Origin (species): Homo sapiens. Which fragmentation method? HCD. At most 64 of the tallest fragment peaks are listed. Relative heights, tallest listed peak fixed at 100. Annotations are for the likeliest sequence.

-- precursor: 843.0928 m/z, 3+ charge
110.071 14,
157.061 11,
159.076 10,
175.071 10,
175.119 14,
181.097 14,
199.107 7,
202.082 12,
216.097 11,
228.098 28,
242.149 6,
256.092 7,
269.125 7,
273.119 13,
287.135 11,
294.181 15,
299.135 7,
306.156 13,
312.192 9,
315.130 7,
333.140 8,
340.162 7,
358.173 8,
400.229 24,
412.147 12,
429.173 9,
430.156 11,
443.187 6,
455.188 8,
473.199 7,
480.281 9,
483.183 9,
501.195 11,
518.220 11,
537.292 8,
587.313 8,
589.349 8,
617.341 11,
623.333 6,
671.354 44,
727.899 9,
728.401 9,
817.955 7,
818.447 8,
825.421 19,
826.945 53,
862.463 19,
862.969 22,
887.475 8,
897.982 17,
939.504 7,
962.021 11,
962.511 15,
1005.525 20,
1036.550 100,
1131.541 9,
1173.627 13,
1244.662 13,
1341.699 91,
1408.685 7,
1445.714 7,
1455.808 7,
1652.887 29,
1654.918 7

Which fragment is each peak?
175.119 [y1], 400.229 [y3], 537.292 [y4], 939.504 [y8], 1036.550 [y9], 587.313 [y10²⁺], 1244.662 [y11], 1341.699 [y12], 671.354 [y12²⁺], 727.899 [y13²⁺], 1652.887 [y15], 826.945 [y15²⁺], 862.463 [y16²⁺], 897.982 [y17²⁺], 962.021 [y19²⁺], 1005.525 [y20²⁺], 175.071 [b2], 333.140 [b4], 518.220 [b6], 157.061 [b2-H2O], 228.098 [b3-H2O], 315.130 [b4-H2O], 429.173 [b5-H2O], 430.156 [b5-NH3], 501.195 [b6-NH3], 159.076 [int(SA)], 181.097 [int(PT-H2O)], 199.107 [int(PT)], 202.082 [int(SN)], 216.097 [int(ASG)], 273.119 [int(ASN)], 287.135 [int(ASGA)], 294.181 [int(PTL-H2O)], 306.156 [int(PAH)], 312.192 [int(PTL)], 480.281 [int(PTLPA)], 617.341 [int(PTLPAH)], 110.071 [immonium H], 728.401 [y13²⁺ 13C], 862.969 [y16²⁺ 13C]

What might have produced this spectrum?
1. SSASNASGAAAPTLPAHPSTLTHPQR, 0.99

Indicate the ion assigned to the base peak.
It is y9 at m/z 1036.550: the last 9 residues (PSTLTHPQR), charge 1+.